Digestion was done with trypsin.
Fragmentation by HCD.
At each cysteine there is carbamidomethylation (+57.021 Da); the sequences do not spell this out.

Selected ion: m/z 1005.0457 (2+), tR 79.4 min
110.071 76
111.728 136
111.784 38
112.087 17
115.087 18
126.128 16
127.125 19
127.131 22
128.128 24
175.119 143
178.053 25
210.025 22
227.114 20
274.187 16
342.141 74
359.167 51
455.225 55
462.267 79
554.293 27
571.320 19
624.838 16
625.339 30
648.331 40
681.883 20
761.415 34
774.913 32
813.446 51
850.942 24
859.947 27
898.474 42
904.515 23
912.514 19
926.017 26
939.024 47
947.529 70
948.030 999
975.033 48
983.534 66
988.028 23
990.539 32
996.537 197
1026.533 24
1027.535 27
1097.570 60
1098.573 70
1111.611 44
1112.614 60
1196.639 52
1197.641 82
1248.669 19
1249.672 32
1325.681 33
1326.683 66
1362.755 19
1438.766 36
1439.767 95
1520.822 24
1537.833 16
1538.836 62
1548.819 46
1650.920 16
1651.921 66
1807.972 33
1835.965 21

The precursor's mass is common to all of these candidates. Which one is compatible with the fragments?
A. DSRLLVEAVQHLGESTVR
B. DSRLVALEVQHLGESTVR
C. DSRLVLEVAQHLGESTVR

DSRLVLEVAQHLGESTVR, choice C.

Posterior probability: 99%
Matched peaks: imm H = 110.07 | imm R-NH3 = 112.09 | y1 = 175.12 | y2 = 274.19 | b3-NH3 = 342.14 | b3 = 359.17 | b4-NH3 = 455.23 | y4 = 462.27 | b5-NH3 = 554.29 | b5 = 571.32 | b11++ = 624.84 | y6 = 648.33 | y7 = 761.42 | b7 = 813.45 | y8 = 898.47 | b8 = 912.51 | y17-NH3++ = 939.02 | y17++ = 947.53 | precursor-NH3++ = 996.54 | y9 = 1026.53 | y9 iso1 = 1027.54 | y10 = 1097.57 | y10 iso1 = 1098.57 | b10 = 1111.61 | b10 iso1 = 1112.61 | y11 = 1196.64 | b11 = 1248.67 | y12 = 1325.68 | y13 = 1438.77 | y14 = 1537.83 | y15 = 1650.92